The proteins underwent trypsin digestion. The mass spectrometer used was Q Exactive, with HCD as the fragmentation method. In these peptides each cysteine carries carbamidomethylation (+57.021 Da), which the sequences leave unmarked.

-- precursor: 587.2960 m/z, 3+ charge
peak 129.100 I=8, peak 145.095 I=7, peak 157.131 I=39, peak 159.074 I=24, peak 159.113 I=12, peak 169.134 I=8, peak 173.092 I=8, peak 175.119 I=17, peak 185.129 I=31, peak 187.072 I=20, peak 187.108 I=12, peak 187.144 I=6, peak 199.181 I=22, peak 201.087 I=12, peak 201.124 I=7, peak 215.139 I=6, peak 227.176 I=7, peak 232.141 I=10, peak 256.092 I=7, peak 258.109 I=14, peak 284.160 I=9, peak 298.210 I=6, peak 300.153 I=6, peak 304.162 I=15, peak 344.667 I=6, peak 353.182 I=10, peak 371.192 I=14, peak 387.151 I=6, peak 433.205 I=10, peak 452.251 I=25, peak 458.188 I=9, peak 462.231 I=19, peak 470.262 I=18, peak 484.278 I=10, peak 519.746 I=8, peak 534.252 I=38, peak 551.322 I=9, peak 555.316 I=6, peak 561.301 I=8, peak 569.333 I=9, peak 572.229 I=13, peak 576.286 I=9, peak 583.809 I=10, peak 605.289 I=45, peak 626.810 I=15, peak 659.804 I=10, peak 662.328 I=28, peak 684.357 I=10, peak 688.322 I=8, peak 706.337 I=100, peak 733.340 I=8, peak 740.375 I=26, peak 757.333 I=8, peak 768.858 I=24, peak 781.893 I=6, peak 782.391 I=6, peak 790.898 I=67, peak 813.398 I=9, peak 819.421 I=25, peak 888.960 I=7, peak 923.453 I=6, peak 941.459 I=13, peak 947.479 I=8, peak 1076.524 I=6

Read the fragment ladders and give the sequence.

For precursor m/z 587.2960 and charge 3+: neutral mass 1758.866 Da.

y series read C-terminus first; origin at water plus a proton (19.018):
y1 175.119: +156.101 = R
y2 304.162: +129.043 = E
y3 433.205: +129.043 = E
y4 534.252: +101.047 = T
y5 605.289: +71.037 = A
y6 706.337: +101.048 = T
y7 819.421: +113.084 = L/I
y8 947.479: +128.058 = Q
y9 1076.524: +129.045 = E
Interval from the last y ion to the full peptide (MH+): 683.35 = a stretch that the mass alone does not identify

From a start of one proton (1.007), the b ions read from the N-terminal end:
b2 185.129: +184.122 = a gap that may be A + L/I (this step gives no order)
b3 298.210: +113.081 = L/I
b? 484.278: +186.068 = a gap that may be W, or A + D, or E + G (this step gives no order)
b? 555.316: +71.038 = A
b? 684.357: +129.041 = E
b? 813.398: +129.041 = E
b? 941.459: +128.061 = Q

Combined: (184.122 Da)L(186.068 Da)AEEQLTATEER. These steps give only the mass of each gap. Any L could be I.

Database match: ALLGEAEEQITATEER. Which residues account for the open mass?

The gap of 184.122 is AL, calculated 184.121.
The gap of 186.068 is GE, calculated 186.064.
The whole peptide comes to 1758.864 Da, against 1758.866 measured.

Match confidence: 99%
Assigned peaks: 157.131 = a(2), 173.092 = int. TA, 175.119 = y(1), 185.129 = b(2), 187.072 = int. GE, 187.144 = int. IT-CO, 199.181 = int. LL-CO, 201.087 = int. EA, 215.139 = int. IT, 227.176 = int. LL, 258.109 = int. EQ, 298.210 = b(3), 300.153 = int. LGE, 304.162 = y(2), 344.667 = y(6)-H2O²⁺, 353.182 = int. EQI-H2O, 371.192 = int. EQI, 387.151 = int. EEQ, 433.205 = y(3), 458.188 = int. AEEQ, 484.278 = b(5), 534.252 = y(4), 555.316 = b(6), 605.289 = y(5), 684.357 = b(7), 688.322 = y(6)-H2O, 706.337 = y(6), 813.398 = b(8), 819.421 = y(7), 923.453 = b(9)-H2O, 941.459 = b(9), 947.479 = y(8), 1076.524 = y(9)